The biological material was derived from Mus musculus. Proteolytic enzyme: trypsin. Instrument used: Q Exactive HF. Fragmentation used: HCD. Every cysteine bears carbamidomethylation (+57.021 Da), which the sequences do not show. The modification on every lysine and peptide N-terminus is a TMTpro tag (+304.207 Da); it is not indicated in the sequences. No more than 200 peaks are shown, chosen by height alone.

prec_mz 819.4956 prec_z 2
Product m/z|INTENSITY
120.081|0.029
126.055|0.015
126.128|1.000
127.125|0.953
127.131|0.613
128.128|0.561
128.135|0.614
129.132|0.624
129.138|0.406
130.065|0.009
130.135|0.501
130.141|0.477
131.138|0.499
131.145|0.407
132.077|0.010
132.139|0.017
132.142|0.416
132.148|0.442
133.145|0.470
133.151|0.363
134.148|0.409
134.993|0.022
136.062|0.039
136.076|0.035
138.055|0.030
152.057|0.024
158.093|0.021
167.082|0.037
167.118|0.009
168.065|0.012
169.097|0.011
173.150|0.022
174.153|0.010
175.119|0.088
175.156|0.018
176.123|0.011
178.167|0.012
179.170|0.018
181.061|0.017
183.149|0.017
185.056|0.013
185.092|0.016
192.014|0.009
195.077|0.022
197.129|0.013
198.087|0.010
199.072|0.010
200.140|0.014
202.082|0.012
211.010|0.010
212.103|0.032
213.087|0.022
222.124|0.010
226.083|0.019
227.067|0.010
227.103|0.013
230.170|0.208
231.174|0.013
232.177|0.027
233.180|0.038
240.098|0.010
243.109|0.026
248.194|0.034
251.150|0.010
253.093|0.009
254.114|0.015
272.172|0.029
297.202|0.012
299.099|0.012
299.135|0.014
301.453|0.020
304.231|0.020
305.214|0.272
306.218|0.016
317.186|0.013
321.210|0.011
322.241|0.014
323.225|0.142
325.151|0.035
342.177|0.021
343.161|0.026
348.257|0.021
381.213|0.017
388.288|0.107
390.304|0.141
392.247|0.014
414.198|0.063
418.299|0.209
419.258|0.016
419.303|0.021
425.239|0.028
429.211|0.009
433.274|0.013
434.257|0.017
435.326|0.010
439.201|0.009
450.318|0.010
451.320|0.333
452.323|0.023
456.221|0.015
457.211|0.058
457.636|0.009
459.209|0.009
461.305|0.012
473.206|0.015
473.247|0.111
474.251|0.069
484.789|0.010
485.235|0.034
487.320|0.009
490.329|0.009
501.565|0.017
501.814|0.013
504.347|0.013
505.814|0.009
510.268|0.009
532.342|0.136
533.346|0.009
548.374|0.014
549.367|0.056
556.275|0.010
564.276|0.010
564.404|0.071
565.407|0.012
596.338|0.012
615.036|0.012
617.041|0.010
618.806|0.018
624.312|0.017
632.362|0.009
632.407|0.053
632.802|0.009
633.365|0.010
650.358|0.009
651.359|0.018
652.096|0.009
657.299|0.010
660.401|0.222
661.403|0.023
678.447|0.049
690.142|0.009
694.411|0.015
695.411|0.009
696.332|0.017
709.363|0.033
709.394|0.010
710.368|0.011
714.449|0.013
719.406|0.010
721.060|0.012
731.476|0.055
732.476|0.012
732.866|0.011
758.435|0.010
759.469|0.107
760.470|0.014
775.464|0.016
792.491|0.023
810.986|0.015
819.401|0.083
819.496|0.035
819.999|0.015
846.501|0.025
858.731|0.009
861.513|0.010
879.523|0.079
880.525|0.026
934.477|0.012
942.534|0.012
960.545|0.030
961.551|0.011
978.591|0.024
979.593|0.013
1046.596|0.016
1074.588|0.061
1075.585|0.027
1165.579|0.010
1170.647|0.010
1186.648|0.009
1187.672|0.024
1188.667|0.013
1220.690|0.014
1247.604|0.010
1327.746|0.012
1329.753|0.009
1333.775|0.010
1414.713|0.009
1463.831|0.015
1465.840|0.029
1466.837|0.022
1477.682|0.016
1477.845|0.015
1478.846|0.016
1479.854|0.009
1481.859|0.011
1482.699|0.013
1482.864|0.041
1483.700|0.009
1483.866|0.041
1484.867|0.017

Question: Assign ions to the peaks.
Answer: 451.32 -> y1 +K; 564.40 -> y2 +I; 678.45 -> y3 +N; 792.49 -> y4 +N; 879.52 -> y5 +S; 978.59 -> y6 +V; 1220.69 -> y8 +NQ; 418.30 -> b1 +L; 532.34 -> b2 +N; 660.40 -> b3 +Q; 759.47 -> b4 +V; 846.50 -> b5 +S; 960.55 -> b6 +N; 1074.59 -> b7 +N; 1187.67 -> b8 +I; 775.46 -> y4-NH3; 861.51 -> y5-H2O; 942.53 -> b6-H2O; 1170.65 -> b8-NH3; 390.30 -> a1; 504.35 -> a2; 632.41 -> a3; 731.48 -> a4; 1046.60 -> a7; 810.99 -> precursor-NH3++; 819.50 -> precursor++; 342.18 -> NQV internal; 429.21 -> NQVS internal; 305.21 -> intact tag; 126.13 -> reporter ion; 127.13 -> reporter ion; 127.13 -> reporter ion; 128.13 -> reporter ion; 128.14 -> reporter ion; 129.13 -> reporter ion; 129.14 -> reporter ion; 130.14 -> reporter ion; 130.14 -> reporter ion; 131.14 -> reporter ion; 131.15 -> reporter ion; 132.14 -> reporter ion; 132.14 -> reporter ion; 132.15 -> reporter ion; 133.15 -> reporter ion; 133.15 -> reporter ion; 134.15 -> reporter ion; 306.22 -> intact tag M+1; 419.30 -> b1 M+1; 452.32 -> y1 M+1; 533.35 -> b2 M+1; 565.41 -> y2 M+1; 661.40 -> b3 M+1; 732.48 -> a4 M+1; 760.47 -> b4 M+1; 820.00 -> precursor++ M+1; 880.53 -> y5 M+1; 961.55 -> b6 M+1; 979.59 -> y6 M+1; 1075.59 -> b7 M+1; 1188.67 -> b8 M+1

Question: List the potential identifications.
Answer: LNQVSNNIK 99%